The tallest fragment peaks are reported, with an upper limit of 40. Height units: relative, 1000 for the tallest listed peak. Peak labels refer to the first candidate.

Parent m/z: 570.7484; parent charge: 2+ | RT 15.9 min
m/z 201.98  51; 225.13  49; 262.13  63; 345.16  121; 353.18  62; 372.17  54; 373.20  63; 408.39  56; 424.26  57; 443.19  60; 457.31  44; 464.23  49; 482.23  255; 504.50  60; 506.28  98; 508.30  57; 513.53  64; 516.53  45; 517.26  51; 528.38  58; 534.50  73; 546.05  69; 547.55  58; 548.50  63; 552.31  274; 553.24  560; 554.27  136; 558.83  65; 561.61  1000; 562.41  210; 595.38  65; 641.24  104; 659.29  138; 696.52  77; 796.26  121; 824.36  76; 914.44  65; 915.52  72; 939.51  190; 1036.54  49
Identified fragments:
y3 +PND: 345.16
y4 +H: 482.23
y5 +I: 595.38
y6 +T: 696.52
y7 +Q: 824.36
y8 +D: 939.51
b2 +NS: 201.98
b5 +DQT: 546.05
b6 +I: 659.29
b7 +H: 796.26
y4-H2O: 464.23
b5-H2O: 528.38
b6-H2O: 641.24
parent-H2O++: 561.61
Assignment: NSDQTIHPND [99%]
Modified residues: none
Calculated monoisotopic mass: 1139.4843 Da
Precursor mass error: -1.8 ppm
Bonds covered: 6 of 9
Protein: Fumarate hydratase class II (fumC, P07343)
Termini: one end was not made by the enzyme
Stretches of unproven order: N1-S2, P8-D10

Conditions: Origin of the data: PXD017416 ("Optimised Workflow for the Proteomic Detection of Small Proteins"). The sample was sourced from Bacillus subtilis subsp. subtilis str. 168. Sample conditions: strain: 168 trp+; material: cells; extract: trypsin digest; method: LTQ Orbitrap Elite, CID. Cleavage enzyme: trypsin. Tandem mass spectra were obtained by CID. The fragment scans are low resolution (about ±0.5 m/z).